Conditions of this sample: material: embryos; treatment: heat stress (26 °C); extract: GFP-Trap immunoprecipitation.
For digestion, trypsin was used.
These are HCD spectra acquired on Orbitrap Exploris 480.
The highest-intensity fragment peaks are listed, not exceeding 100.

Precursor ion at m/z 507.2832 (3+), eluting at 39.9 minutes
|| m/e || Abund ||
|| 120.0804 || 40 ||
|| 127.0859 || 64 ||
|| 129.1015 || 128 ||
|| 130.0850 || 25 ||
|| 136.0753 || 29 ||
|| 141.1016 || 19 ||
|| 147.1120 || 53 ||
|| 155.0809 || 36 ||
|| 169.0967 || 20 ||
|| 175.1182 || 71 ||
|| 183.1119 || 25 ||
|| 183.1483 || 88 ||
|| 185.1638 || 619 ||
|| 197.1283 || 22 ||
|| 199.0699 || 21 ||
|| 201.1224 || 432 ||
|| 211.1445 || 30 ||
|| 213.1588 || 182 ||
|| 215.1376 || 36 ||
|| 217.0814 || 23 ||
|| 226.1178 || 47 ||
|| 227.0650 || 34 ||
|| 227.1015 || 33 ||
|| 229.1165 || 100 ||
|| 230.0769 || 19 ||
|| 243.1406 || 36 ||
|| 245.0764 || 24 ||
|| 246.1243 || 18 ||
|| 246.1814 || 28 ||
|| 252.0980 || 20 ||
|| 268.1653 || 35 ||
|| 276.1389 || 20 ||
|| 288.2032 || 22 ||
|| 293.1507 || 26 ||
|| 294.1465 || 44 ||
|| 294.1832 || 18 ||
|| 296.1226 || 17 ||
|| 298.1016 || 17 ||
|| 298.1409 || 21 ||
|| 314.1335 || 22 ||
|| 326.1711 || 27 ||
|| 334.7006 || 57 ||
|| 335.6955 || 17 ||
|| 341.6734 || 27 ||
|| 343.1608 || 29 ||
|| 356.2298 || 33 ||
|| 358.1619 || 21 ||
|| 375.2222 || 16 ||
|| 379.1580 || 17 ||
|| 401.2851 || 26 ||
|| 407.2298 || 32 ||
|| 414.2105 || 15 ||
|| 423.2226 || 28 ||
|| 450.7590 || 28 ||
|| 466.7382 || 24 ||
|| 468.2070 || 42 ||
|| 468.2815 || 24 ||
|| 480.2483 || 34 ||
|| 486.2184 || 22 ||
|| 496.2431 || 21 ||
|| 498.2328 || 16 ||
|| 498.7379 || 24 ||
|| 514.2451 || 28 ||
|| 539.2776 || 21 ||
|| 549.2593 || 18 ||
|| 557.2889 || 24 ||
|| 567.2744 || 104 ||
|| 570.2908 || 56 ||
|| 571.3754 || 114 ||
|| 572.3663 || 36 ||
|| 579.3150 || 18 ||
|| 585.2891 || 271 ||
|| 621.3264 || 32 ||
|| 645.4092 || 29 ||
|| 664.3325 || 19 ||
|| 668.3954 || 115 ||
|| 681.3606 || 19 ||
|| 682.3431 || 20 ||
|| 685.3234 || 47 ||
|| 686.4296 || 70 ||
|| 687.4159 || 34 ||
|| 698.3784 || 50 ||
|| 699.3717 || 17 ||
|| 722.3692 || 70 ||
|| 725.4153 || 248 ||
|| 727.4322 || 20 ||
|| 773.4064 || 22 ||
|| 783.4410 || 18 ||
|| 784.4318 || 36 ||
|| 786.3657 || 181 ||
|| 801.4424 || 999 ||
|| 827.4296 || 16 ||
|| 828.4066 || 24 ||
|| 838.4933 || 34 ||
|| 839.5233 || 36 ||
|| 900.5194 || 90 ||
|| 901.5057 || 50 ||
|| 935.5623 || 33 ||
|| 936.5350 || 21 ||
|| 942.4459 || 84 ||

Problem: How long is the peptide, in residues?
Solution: Peptide length = 15 residues.

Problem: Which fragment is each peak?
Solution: b6 = 585.2891, y7 = 725.4153, y1-H2O = 129.1015, y6 = 668.3954, b6-H2O = 567.2744, y6++ = 334.7006, y1 = 147.1120, b5-H2O = 468.2070, y8 = 838.4933, y9 = 935.5623, y2 = 246.1814, y1-NH3 = 130.0850, y9++ = 468.2815, a6 = 557.2889, b5 = 486.2184, b3 = 298.1409, b7 = 682.3431, b2 = 169.0967, a2 = 141.1016, b7-H2O = 664.3325, y3 = 375.2222

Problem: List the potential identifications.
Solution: APESTVPIGPPVEVK - very high

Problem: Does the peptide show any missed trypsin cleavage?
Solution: Missed cleavages: none.

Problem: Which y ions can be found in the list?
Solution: y1, y2, y3, y6, y7, y8 and y9.

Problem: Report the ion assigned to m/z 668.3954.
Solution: Peak m/z 668.3954 -> y6: the last 6 residues (PPVEVK), charge 1+.